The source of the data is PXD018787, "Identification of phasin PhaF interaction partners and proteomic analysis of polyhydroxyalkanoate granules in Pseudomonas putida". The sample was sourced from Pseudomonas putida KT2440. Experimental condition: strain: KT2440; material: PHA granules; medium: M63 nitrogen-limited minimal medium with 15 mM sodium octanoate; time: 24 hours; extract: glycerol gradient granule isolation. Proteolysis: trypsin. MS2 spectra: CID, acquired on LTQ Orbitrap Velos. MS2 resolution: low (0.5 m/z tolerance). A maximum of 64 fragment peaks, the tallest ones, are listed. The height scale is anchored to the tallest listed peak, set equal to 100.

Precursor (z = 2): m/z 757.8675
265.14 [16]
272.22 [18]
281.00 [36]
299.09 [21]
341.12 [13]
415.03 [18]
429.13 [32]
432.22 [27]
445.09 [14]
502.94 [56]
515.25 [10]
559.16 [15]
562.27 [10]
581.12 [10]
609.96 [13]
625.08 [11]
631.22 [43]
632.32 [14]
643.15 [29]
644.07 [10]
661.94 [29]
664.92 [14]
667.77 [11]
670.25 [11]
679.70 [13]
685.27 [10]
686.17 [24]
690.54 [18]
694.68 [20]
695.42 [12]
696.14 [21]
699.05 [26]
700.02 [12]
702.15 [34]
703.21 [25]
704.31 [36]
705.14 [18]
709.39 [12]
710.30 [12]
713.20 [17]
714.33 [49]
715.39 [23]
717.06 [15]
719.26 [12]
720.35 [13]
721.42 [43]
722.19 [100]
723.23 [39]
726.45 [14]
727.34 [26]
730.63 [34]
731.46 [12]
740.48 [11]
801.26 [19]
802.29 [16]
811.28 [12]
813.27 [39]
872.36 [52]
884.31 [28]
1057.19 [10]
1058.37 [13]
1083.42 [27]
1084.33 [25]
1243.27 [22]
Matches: {"[Carbamidomethyl]-ITDAGQAVAQAC[Carbamidomethyl]PR": "tentative, 55%", "ITD[Carbamidomethyl]AGQAVAQAC[Carbamidomethyl]PR": "speculative, 15%"}
Localization is not certain.
Labelled peaks for the first candidate: 272.22 -> y2 or b2; 415.03 -> y3-NH3; 432.22 -> y3; 502.94 -> y4; 515.25 -> b5; 625.08 -> b6-H2O; 631.22 -> y5; 632.32 -> y5 13C; 643.15 -> b6; 644.07 -> b6 13C; 685.27 -> y6-NH3; 696.14 -> b7-H2O; 702.15 -> y6; 714.33 -> b7; 715.39 -> b7 13C; 801.26 -> y7; 813.27 -> b8; 872.36 -> y8; 884.31 -> b9; 1057.19 -> y10; 1083.42 -> b11; 1243.27 -> y12 or b12